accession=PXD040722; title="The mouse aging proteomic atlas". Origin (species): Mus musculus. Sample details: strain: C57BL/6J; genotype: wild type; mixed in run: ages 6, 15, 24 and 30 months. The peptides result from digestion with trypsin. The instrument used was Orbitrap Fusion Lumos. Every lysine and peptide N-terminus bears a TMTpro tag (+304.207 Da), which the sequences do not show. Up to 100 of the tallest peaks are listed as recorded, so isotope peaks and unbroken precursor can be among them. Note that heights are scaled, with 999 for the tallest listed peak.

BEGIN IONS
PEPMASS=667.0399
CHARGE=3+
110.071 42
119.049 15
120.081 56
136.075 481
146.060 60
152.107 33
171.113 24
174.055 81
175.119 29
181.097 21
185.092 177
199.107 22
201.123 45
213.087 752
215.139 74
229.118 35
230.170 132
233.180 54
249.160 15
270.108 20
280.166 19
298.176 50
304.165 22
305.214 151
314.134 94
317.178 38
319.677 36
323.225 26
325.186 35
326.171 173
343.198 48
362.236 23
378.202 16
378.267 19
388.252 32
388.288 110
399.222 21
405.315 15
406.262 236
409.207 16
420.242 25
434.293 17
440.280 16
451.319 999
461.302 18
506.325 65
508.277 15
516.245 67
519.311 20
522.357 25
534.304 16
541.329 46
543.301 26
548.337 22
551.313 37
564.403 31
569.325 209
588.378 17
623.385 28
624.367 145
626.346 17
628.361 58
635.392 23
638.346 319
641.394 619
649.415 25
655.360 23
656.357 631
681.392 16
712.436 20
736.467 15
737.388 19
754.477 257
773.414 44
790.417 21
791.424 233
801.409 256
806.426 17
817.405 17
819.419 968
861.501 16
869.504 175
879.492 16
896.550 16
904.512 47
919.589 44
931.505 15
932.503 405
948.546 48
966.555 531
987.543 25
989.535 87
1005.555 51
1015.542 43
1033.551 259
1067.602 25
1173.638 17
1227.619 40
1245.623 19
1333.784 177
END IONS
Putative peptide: TYSYLTPDLW(+3.99)K [90%]
Modifications: oxidation to kynurenine on W10 | Error: +1.0 ppm | Matched intensity: 82% | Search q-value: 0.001 | Protein match: Small ribosomal subunit protein uS5 (Rps2, P25444) | Residues: 247-257 | Species: Mus musculus | Measured neutral mass: 1998.098 Da | Stretches of unproven order: none
Annotation:
451.319  y1
819.419  b4
213.087  int. PD
656.357  b3
641.394  y2
966.555  y5
136.075  imm Y
932.503  b5
638.346  b3-H2O
1033.551  b6
754.477  y3
801.409  b4-H2O
406.262  b1
791.424  a4
569.325  b2
185.092  int. PD-CO
869.504  y4
326.171  int. PDL
305.214  intact tag
624.367  y2-NH3
314.134  int. TPD
215.139  int. LT
516.245  int. PDLW(+3.99)
628.361  a3
1005.555  a6
948.546  y5-H2O
904.512  a5
541.329  a2
201.123  int. DL-CO
1015.542  b6-H2O
1227.619  b8-H2O
551.313  b2-H2O
229.118  int. DL
623.385  y2-H2O
1067.602  y6
171.113  int. TP-CO
199.107  int. TP
304.165  int. LW(+3.99)
181.097  int. TP-H2O
378.267  a1
1245.623  b8
434.293  y1-NH3
534.304  y6 2+
378.202  int. YLT
736.467  y3-H2O